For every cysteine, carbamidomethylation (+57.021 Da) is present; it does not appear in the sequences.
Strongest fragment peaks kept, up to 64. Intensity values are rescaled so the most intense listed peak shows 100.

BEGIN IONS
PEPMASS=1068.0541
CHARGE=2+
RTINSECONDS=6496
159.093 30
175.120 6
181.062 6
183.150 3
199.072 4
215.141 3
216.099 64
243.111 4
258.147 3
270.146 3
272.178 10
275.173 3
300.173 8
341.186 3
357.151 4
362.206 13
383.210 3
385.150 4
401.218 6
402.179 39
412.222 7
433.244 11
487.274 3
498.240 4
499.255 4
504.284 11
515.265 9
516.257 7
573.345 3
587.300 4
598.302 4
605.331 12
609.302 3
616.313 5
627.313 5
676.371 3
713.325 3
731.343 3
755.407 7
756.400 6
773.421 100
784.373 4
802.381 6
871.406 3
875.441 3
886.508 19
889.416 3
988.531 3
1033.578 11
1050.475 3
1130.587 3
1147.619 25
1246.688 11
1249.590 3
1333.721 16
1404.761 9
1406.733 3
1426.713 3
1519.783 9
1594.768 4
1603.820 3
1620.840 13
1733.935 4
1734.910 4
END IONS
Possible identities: {"SQWLTDASVNFLPATAASQK": "90%"}
Elemental formula: C95H147N25O31
Monoisotopic mass: 2134.0695 Da
Precursor mass error: +11.3 ppm
Cleavages seen: 17 of 19
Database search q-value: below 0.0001
From protein: VMP25 (101737921, H9JAP2)
Residues: 59-78
Taxon: Bombyx mori
Measured neutral mass: 2134.094 Da
Order taken from the database: S1-Q2, Q19-K20
Labelled peaks: y2 at 275.17; y3 at 362.21; y4 at 433.24; y5 at 504.28; y6 at 605.33; y7 at 676.37; y8 at 773.42; y9 at 886.51; y10 at 1033.58; y11 at 1147.62; y12 at 1246.69; y13 at 1333.72; y14 at 1404.76; y15 at 1519.78; y16 at 1620.84; y17 at 1733.94; b2 at 216.10; b3 at 402.18; b4 at 515.27; b5 at 616.31; b6 at 731.34; b7 at 802.38; b8 at 889.42; b11 at 1249.59; y2-NH3 at 258.15; y8-H2O at 755.41; y8-NH3 at 756.40; y11-NH3 at 1130.59; y16-NH3 at 1603.82; b2-NH3 at 199.07; b3-NH3 at 385.15; b4-NH3 at 498.24; b5-H2O at 598.30; b6-H2O at 713.33; b7-H2O at 784.37; b8-H2O at 871.41; a4 at 487.27; LT internal at 215.14; PAT internal at 270.15; WL-CO internal at 272.18; WL internal at 300.17; PATA internal at 341.19; PATAA internal at 412.22; PATAAS internal at 499.26; immonium W at 159.09

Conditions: Sample organism: Bombyx mori. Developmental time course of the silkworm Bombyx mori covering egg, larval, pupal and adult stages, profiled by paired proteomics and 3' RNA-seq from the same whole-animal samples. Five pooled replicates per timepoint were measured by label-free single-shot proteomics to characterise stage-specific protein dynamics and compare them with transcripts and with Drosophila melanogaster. Conditions of this sample: material: whole animal; time: egg, freshly laid (white); stage: egg. Protein cleavage by trypsin. Instrument and fragmentation method: Orbitrap Exploris 480, HCD.